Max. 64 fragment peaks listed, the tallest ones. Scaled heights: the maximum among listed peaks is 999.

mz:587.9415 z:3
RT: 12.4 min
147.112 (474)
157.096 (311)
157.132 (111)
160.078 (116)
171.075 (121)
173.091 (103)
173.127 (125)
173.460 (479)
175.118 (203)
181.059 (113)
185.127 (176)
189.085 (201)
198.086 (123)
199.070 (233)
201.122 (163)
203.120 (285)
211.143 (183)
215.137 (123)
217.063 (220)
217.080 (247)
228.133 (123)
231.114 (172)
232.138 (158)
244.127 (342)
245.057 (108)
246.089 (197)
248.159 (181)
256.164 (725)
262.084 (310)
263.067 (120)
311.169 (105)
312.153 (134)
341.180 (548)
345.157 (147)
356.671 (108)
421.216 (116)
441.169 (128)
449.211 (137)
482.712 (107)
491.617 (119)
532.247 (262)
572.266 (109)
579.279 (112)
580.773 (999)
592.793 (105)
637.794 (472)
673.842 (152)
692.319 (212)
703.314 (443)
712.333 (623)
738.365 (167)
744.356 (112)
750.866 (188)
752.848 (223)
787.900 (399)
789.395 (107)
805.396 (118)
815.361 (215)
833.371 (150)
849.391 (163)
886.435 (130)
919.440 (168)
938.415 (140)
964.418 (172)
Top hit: M(+15.99)NTEITHNLNENSTK [0.90]
PTMs: oxidation on M1
Chemical formula: C70H116N22O29S
Calculated monoisotopic mass: 1760.7999 Da
Mass error: +1.6 ppm
Backbone bonds with an ion: 7 of 14
Observed mass: 1760.803 Da
Fragment matches: {"147.11": "y1", "262.08": "b2", "692.32": "y6", "750.87": "y13 2+", "248.16": "y2", "919.44": "y8", "198.09": "b2-CH4SO", "805.40": "y7", "579.28": "y10 2+", "245.06": "b2-NH3"}

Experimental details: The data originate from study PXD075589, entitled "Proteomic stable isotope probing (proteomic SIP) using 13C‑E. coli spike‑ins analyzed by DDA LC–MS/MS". The proteins were cleaved with trypsin. Note that the data were acquired on Orbitrap Fusion with HCD fragmentation.